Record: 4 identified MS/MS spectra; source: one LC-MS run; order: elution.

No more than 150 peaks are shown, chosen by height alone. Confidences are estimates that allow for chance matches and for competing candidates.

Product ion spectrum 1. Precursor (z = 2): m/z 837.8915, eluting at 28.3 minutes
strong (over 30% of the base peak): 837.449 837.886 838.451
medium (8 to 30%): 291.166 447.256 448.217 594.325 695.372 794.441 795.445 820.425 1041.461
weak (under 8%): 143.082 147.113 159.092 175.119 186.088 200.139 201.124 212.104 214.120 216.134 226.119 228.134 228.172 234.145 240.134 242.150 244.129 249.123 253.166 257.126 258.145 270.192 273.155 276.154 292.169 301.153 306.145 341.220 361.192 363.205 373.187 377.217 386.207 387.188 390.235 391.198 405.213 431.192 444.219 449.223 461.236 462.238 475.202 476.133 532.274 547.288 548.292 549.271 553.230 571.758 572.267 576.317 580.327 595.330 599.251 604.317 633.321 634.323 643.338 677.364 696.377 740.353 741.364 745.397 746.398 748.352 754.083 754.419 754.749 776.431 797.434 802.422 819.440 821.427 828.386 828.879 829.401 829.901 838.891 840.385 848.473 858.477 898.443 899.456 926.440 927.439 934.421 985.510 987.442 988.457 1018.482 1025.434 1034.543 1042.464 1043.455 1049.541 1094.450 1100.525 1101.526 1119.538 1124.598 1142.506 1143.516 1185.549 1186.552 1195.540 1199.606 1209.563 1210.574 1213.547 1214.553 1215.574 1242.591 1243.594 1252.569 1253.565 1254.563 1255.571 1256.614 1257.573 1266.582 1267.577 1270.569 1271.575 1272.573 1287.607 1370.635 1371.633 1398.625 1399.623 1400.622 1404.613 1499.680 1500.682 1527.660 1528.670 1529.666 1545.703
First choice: IRFYC[Carbamidomethyl]WDTAGQEK with an M+1 precursor
Posterior probability: 99%
Modifications: carbamidomethylation on C5
Monoisotopic mass: 1672.7668 Da
Cleavages seen: 10 of 12
Interpreted peaks: 147.113 = y1 | 159.092 = imm. W | 253.166 = b2-NH3 | 257.126 = AGQ internal | 258.145 = y2-H2O | 270.192 = b2 | 276.154 = y2 | 386.207 = y3-H2O | 387.188 = y3-NH3 | 461.236 = y4 | 462.238 = y4 isotope | 532.274 = y5 | 571.758 = b8++ | 580.327 = b4 | 633.321 = y6 | 634.323 = y6 isotope | 740.353 = b5 | 748.352 = y7 | 828.386 = precursor-H2O++ | 828.879 = precursor-NH3++ | 898.443 = a6 | 926.440 = b6 | 927.439 = b6 isotope | 934.421 = y8 | 1041.461 = b7 | 1042.464 = b7 isotope | 1094.450 = y9 | 1142.506 = b8 | 1143.516 = b8 isotope | 1185.549 = a9 | 1186.552 = a9 isotope | 1195.540 = b9-H2O | 1213.547 = b9 | 1214.553 = b9 isotope | 1252.569 = b10-H2O | 1253.565 = b10-H2O isotope | 1254.563 = b10-H2O 2nd isotope | 1255.571 = b10-H2O 3rd isotope | 1270.569 = b10 | 1271.575 = b10 isotope | 1272.573 = b10 2nd isotope | 1370.635 = a11 | 1371.633 = a11 isotope | 1398.625 = b11 | 1399.623 = b11 isotope | 1400.622 = b11 2nd isotope | 1499.680 = a12 | 1500.682 = a12 isotope | 1527.660 = b12 | 1528.670 = b12 isotope | 1529.666 = b12 2nd isotope

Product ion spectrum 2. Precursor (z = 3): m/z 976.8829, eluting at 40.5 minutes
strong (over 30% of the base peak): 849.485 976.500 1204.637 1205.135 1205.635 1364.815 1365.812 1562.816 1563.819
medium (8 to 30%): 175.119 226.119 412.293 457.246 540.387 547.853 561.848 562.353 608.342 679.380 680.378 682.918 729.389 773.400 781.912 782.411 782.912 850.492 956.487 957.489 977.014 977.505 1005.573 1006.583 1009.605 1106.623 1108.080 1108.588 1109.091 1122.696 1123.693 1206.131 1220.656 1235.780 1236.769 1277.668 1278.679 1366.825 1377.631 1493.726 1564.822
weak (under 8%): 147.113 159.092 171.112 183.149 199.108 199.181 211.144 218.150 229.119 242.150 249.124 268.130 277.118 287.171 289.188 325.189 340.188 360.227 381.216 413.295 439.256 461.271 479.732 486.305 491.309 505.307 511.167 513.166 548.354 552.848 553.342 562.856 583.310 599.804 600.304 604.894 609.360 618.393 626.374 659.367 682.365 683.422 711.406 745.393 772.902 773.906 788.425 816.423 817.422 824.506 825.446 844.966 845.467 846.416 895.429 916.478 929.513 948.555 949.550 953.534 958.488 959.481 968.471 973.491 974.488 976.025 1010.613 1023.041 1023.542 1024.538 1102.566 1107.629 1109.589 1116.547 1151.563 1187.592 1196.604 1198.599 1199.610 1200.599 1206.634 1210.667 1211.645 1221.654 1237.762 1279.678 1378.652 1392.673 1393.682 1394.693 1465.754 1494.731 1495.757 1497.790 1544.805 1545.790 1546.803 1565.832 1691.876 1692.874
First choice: KGLIKPGESVLIEPTSGNTGVGLAFTAAAK with an M+2 precursor
Posterior probability: 99%
Modifications: none
Monoisotopic mass: 2925.6175 Da
Cleavages seen: 19 of 29
Interpreted peaks: 147.113 = y1 | 171.112 = GL internal | 199.108 = PT internal | 218.150 = y2 | 242.150 = GLA internal | 249.124 = FT internal | 289.188 = y3 | 340.188 = y7++ | 360.227 = y4 | 412.293 = b4 | 413.295 = b4 isotope | 461.271 = y5 | 505.307 = b10++ | 540.387 = b5 | 552.848 = b11-H2O++ | 553.342 = b11-NH3++ | 561.848 = b11++ | 562.353 = b11++ isotope | 562.856 = b11++ 2nd isotope | 583.310 = PGESVL internal | 608.342 = y6 | 618.393 = b12++ | 679.380 = y7 | 680.378 = y7 isotope | 682.918 = b13++ | 683.422 = b13++ isotope | 772.902 = y17-H2O++ | 773.400 = y17-NH3++ | 773.906 = y17-NH3++ isotope | 781.912 = y17++ | 782.411 = y17++ isotope | 782.912 = y17++ 2nd isotope | 849.485 = y9 | 850.492 = y9 isotope | 948.555 = y10 | 949.550 = y10 isotope | 1005.573 = y11 | 1006.583 = y11 isotope | 1009.605 = b10 | 1010.613 = b10 isotope | 1106.623 = y12 | 1107.629 = y12 isotope | 1108.080 = y23-H2O++ | 1108.588 = y23-H2O++ isotope | 1109.091 = y23-H2O++ 2nd isotope | 1109.589 = y23-H2O++ 3rd isotope | 1122.696 = b11 | 1123.693 = b11 isotope | 1220.656 = y13 | 1221.654 = y13 isotope | 1235.780 = b12 | 1364.815 = b13 | 1365.812 = b13 isotope | 1366.825 = b13 2nd isotope | 1465.754 = y16 | 1544.805 = y17-H2O | 1545.790 = y17-NH3 | 1546.803 = y17-NH3 isotope | 1562.816 = y17 | 1563.819 = y17 isotope | 1564.822 = y17 2nd isotope | 1565.832 = y17 3rd isotope | 1691.876 = y18 | 1692.874 = y18 isotope

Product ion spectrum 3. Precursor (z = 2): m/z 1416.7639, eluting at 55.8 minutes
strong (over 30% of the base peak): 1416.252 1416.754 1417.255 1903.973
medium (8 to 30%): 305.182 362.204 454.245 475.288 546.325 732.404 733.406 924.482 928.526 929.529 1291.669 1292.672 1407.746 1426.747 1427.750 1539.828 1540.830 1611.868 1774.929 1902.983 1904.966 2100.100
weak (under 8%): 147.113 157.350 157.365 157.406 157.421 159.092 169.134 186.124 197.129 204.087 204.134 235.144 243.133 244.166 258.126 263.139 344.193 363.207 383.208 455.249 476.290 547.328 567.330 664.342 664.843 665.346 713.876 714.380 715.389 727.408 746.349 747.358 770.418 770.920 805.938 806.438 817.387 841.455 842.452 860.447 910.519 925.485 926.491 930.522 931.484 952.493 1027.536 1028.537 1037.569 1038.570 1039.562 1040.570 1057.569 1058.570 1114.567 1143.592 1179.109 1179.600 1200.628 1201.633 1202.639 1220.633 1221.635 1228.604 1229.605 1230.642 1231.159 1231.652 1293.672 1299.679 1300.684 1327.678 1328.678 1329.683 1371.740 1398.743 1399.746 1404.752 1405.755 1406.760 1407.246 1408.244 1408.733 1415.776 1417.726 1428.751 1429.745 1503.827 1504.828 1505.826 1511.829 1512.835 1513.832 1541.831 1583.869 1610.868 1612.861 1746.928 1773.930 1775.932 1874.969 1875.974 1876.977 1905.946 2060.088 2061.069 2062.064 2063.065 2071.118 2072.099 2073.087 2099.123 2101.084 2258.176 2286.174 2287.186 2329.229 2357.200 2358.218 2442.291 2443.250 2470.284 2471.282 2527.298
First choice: AIADRVTNWSNVVIAYEPVWAIGTGK with an M+2 precursor
Posterior probability: 99%
Modifications: none
Monoisotopic mass: 2829.4814 Da
Cleavages seen: 18 of 25
Interpreted peaks: 147.113 = y1 | 159.092 = imm. W | 169.134 = PV-CO internal | 186.124 = y2-H2O | 197.129 = PV internal | 204.134 = y2 | 258.126 = WA internal | 305.182 = y3 | 344.193 = y4-H2O | 362.204 = y4 | 363.207 = y4 isotope | 383.208 = PVW internal | 454.245 = PVWA internal | 455.249 = PVWA internal isotope | 475.288 = y5 | 476.290 = y5 isotope | 546.325 = y6 | 547.328 = y6 isotope | 567.330 = PVWAI internal | 713.876 = b13++ | 714.380 = b13++ isotope | 727.408 = b7 | 732.404 = y7 | 733.406 = y7 isotope | 770.418 = b14++ | 770.920 = b14++ isotope | 805.938 = b15++ | 806.438 = b15++ isotope | 841.455 = b8 | 842.452 = b8 isotope | 910.519 = y9-H2O | 928.526 = y9 | 929.529 = y9 isotope | 1027.536 = b9 | 1028.537 = b9 isotope | 1057.569 = y10 | 1058.570 = y10 isotope | 1114.567 = b10 | 1143.592 = y21-H2O++ | 1220.633 = y11 | 1221.635 = y11 isotope | 1228.604 = b11 | 1229.605 = b11 isotope | 1291.669 = y12 | 1292.672 = y12 isotope | 1293.672 = y12 2nd isotope | 1299.679 = a12 | 1300.684 = a12 isotope | 1327.678 = b12 | 1328.678 = b12 isotope | 1329.683 = b12 2nd isotope | 1398.743 = a13 | 1399.746 = a13 isotope | 1404.752 = y13 | 1405.755 = y13 isotope | 1406.760 = y13 2nd isotope | 1407.246 = precursor-NH3++ | 1407.746 = precursor-NH3++ isotope | 1408.244 = precursor-NH3++ 2nd isotope | 1426.747 = b13 | 1427.750 = b13 isotope | 1428.751 = b13 2nd isotope | 1429.745 = b13 3rd isotope | 1503.827 = y14 | 1504.828 = y14 isotope | 1505.826 = y14 2nd isotope | 1511.829 = a14 | 1512.835 = a14 isotope | 1513.832 = a14 2nd isotope | 1539.828 = b14 | 1540.830 = b14 isotope | 1541.831 = b14 2nd isotope | 1610.868 = b15 | 1611.868 = b15 isotope | 1612.861 = b15 2nd isotope | 1773.930 = b16 | 1774.929 = b16 isotope | 1775.932 = b16 2nd isotope | 1874.969 = a17 | 1875.974 = a17 isotope | 1876.977 = a17 2nd isotope | 1902.983 = b17 | 1903.973 = b17 isotope | 1904.966 = b17 2nd isotope | 2442.291 = y22-H2O

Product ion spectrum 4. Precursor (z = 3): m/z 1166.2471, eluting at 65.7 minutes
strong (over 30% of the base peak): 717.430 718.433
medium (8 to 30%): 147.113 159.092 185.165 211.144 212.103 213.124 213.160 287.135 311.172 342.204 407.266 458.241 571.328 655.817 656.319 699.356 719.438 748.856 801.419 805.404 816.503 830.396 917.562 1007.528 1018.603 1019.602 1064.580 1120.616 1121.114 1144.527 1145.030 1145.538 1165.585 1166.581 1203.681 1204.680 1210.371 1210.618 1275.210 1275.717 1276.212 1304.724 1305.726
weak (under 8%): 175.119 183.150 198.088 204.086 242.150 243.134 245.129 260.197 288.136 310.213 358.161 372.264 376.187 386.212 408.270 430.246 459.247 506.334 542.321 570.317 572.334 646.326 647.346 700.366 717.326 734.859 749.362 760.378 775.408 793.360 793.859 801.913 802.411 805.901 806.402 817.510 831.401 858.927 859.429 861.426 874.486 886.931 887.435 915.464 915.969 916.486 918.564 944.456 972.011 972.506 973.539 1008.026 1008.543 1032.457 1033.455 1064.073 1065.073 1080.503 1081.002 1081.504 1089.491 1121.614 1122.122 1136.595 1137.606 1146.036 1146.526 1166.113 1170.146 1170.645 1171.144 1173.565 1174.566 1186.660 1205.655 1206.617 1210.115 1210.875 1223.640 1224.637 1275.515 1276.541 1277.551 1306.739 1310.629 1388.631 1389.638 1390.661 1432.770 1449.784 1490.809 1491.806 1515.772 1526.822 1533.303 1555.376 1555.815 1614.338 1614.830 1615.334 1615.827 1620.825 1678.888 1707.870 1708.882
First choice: VLELDEMSDGGEIQSALSEWTGQTTVPNVFIK with an M+3 precursor
Posterior probability: 95%
Modifications: none
Monoisotopic mass: 3492.6970 Da
Cleavages seen: 19 of 31
Interpreted peaks: 147.113 = y1 | 159.092 = imm. W | 185.165 = a2 | 213.160 = b2 | 260.197 = y2 | 287.135 = QSA internal | 288.136 = QSA internal isotope | 311.172 = VPN internal | 342.204 = b3 | 358.161 = ELD internal | 407.266 = y3 | 408.270 = y3 isotope | 458.241 = PNVF internal | 459.247 = PNVF internal isotope | 506.334 = y4 | 542.321 = a5 | 570.317 = b5 | 571.328 = PNVFI internal | 572.334 = PNVFI internal isotope | 699.356 = b6 | 700.366 = b6 isotope | 717.430 = y6 | 718.433 = y6 isotope | 719.438 = y6 2nd isotope | 801.419 = y14-H2O++ | 801.913 = y14-H2O++ isotope | 802.411 = y14-H2O++ 2nd isotope | 816.503 = y7 | 817.510 = y7 isotope | 830.396 = b7 | 831.401 = b7 isotope | 917.562 = y8 | 918.564 = y8 isotope | 1018.603 = y9 | 1019.602 = y9 isotope | 1032.457 = b9 | 1033.455 = b9 isotope | 1089.491 = b10 | 1186.660 = y11-NH3 | 1203.681 = y11 | 1204.680 = y11 isotope | 1304.724 = y12 | 1305.726 = y12 isotope | 1306.739 = y12 2nd isotope | 1388.631 = b13 | 1389.638 = b13 isotope | 1490.809 = y13 | 1491.806 = y13 isotope

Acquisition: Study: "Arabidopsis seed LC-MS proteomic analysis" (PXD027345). This one is from Arabidopsis thaliana. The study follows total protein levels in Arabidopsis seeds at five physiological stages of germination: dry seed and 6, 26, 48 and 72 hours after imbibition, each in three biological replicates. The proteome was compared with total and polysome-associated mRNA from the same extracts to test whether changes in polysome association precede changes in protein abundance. The proteins were cleaved with trypsin. MS2 spectra: HCD, acquired on Q Exactive HF.